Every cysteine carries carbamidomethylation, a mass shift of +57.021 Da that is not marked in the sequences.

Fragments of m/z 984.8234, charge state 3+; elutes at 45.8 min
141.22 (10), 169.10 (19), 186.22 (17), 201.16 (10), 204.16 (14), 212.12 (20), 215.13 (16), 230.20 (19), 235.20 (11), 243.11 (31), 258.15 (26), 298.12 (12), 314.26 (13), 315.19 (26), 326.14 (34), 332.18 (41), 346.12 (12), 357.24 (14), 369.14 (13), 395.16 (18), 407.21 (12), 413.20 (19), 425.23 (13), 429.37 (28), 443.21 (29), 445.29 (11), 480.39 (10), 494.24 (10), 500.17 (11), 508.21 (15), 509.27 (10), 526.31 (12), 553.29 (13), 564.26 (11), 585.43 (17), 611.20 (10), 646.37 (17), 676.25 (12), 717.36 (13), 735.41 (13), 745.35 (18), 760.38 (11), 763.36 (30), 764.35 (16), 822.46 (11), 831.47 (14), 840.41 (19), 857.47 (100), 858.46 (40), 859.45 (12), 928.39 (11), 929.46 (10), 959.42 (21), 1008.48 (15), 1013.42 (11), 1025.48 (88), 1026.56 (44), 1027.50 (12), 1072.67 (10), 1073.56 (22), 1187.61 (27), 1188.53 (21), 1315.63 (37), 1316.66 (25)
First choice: LENPATHPVLDQPCGQGLPAPNNSIQGK
Reliability: confident, 99%
Elemental formula: C126H202N38O42S
Calculated mass: 2951.4560 Da
Precursor mass error: -2.6 ppm
Intensity explained: 59%
Bond coverage: 15 of 27
Organism: Homo sapiens
Ion assignments:
| m/z | ion |
|---|---|
| 204.16 | y2 |
| 215.13 | a2 |
| 243.11 | b2 |
| 315.19 | y3-NH3 |
| 332.18 | y3 |
| 357.24 | b3 |
| 429.37 | y8^2+ |
| 445.29 | y4 |
| 480.39 | b9^2+ |
| 508.21 | b5-NH3 |
| 646.37 | y6 |
| 745.35 | b7-H2O |
| 760.38 | y7 |
| 763.36 | b7 |
| 764.35 | b7 M+1 |
| 840.41 | y8-NH3 |
| 857.47 | y8 |
| 858.46 | y8 M+1 |
| 928.39 | y9 |
| 959.42 | b9 |
| 1008.48 | y10-NH3 |
| 1025.48 | y10 |
| 1026.56 | y10 M+1 |
| 1072.67 | b10 |
| 1187.61 | b11 |
| 1188.53 | b11 M+1 |
| 1315.63 | b12 |
| 1316.66 | b12 M+1 |

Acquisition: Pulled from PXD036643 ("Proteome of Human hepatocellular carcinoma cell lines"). The sample originates from Homo sapiens. The sample: run type: fraction series; strain: HCCLM3; material: cultured cells; health: hepatocellular carcinoma; medium: DMEM with 10% fetal bovine serum; extract: whole-cell lysate tryptic peptides, high-pH reversed-phase fractionated; fraction: 4. The proteins had been digested by trypsin. Instrument: Q Exactive HF; fragmentation: HCD. Fragment m/z values are accurate only to about 0.5.